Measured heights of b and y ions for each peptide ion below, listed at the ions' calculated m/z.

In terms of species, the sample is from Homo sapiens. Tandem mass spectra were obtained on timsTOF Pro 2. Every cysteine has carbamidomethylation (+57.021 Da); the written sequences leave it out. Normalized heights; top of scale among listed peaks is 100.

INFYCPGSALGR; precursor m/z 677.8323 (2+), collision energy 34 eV
    mz:228.134; y:7.5; id:b2
    mz:345.224; y:25.9; id:y3
    mz:375.203; y:20.3; id:b3
    mz:416.262; y:16.4; id:y4
    mz:503.294; y:7.2; id:y5
    mz:538.266; y:8.2; id:b4
    mz:560.315; y:7.2; id:y6
    mz:657.368; y:100.0; id:y7
    mz:698.297; y:15.7; id:b5
    mz:817.398; y:40.6; id:y8
    mz:980.462; y:19.7; id:y9
    mz:1127.530; y:12.1; id:y10

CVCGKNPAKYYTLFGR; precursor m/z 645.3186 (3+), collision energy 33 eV
    mz:360.152; y:59.1; id:b6^2
    mz:379.209; y:58.0; id:y3
    mz:420.137; y:11.4; id:b3
    mz:444.197; y:25.0; id:b8^2
    mz:477.158; y:40.9; id:b4
    mz:492.293; y:55.7; id:y4
    mz:508.244; y:61.4; id:b9^2
    mz:589.776; y:62.5; id:b10^2
    mz:593.341; y:25.0; id:y5
    mz:608.330; y:48.9; id:y10^2
    mz:719.296; y:12.5; id:b6
    mz:756.404; y:100.0; id:y6
    mz:757.909; y:43.2; id:y13^2
    mz:837.925; y:64.8; id:y14^2
    mz:887.386; y:53.4; id:b8
    mz:919.467; y:30.7; id:y7
    mz:1047.562; y:38.6; id:y8
    mz:1215.652; y:11.4; id:y10

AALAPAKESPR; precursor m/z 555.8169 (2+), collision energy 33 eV
    mz:256.166; y:100.0; id:b3
    mz:272.172; y:49.1; id:y2
    mz:327.203; y:42.4; id:b4
    mz:359.204; y:40.7; id:y3
    mz:424.255; y:83.1; id:b5
    mz:488.246; y:88.1; id:y4
    mz:616.341; y:62.7; id:y5
    mz:687.378; y:83.1; id:y6
    mz:784.431; y:94.9; id:y7
    mz:839.462; y:61.0; id:b9
    mz:855.468; y:35.6; id:y8
    mz:968.552; y:18.6; id:y9

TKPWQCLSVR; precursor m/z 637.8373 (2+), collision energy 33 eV
    mz:327.203; y:61.7; id:b3
    mz:361.219; y:43.3; id:y3
    mz:634.334; y:100.0; id:y5
    mz:762.393; y:20.0; id:y6
    mz:801.371; y:65.0; id:b6
    mz:948.472; y:18.3; id:y7
    mz:1045.525; y:20.0; id:y8
    mz:1100.556; y:20.0; id:b9